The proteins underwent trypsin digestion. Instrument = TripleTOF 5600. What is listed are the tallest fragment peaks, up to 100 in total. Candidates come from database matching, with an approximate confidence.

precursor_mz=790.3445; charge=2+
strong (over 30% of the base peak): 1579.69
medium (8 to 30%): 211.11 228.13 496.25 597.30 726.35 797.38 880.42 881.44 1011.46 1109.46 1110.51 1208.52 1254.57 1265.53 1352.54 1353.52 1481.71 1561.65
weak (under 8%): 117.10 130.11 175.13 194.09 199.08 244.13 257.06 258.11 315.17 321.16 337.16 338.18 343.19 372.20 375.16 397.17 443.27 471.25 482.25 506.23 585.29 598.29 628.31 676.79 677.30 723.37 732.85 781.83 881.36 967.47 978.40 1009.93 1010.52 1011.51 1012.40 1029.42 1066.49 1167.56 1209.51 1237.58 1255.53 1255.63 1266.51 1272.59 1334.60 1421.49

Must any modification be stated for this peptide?
Yes. Present: phosphorylation on T7.

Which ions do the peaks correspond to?
y2 +YR: 338.18
y4 +GT: 496.25
y5 +T: 597.30
y6 +E: 726.35
y7 +A: 797.38
y8 +T[Phospho]: 978.40
y10 +VM: 1208.52
y11 +G: 1265.53
y12 +S: 1352.54
y12++: 676.79
b2 +VQ: 228.13
b3 +S: 315.17
b5 +GV: 471.25
y2-NH3: 321.16
y8-H3PO4: 880.42
y9-H3PO4: 1011.46
y9-H3PO4++: 506.23
y10-H3PO4: 1110.51
y11-H3PO4: 1167.56
y12-H3PO4: 1254.57
b2-NH3: 211.11
parent-NH3++: 781.83
parent: 1579.69
int. SGV: 244.13

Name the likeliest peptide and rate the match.
VQSGVMT[Phospho]AETGTYR
Certainty: almost certain
Close rivals: -

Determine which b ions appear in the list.
b2, b3 and b5.

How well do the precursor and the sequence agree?
Computed m/z 790.3447, giving -0.3 ppm error.

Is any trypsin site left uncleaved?
None.